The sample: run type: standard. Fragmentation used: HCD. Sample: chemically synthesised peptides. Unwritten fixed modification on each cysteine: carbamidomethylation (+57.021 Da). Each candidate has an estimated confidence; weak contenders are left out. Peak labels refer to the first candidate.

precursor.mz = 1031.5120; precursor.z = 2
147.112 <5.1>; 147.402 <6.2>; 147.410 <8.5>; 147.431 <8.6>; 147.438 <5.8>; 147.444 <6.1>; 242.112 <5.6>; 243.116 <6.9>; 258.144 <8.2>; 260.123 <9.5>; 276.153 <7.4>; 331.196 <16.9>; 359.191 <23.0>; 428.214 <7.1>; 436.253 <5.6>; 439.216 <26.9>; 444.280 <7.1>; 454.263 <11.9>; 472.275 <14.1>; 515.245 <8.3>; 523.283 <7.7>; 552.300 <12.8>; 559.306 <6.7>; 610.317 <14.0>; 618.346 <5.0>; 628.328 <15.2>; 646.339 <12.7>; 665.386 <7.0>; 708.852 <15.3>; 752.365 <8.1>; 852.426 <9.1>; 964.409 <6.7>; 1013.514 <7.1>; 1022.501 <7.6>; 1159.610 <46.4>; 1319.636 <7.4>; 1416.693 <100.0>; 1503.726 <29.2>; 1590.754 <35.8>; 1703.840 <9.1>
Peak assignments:
147.112	y1 +K
276.153	y2 +E
439.216	y3 +Y
552.300	y4 +I
665.386	y5 +I
1159.610	y9
1319.636	y10 +C
1416.693	y11 +P
708.852	y11(2+)
1503.726	y12 +S
752.365	y12(2+)
1590.754	y13 +S
1703.840	y14 +L
852.426	y14(2+)
260.123	b3 +TTG
359.191	b4 +V
472.275	b5 +L
559.306	b6 +S
646.339	b7 +S
258.144	y2-H2O
242.112	b3-H2O
454.263	b5-H2O
628.328	b7-H2O
331.196	a4
444.280	a5
618.346	a7
1022.501	parent-H2O(2+)
First choice: TTGVLSSPCPPNWIIYEK
Match probability: 99%
Chemical formula: C94H144N22O28S; Mass error: -7.1 ppm; Matched intensity: 82%; Precursor neutral mass: 2061.009 Da; Order not fixed by the main ion series: T1-G3, P10-W13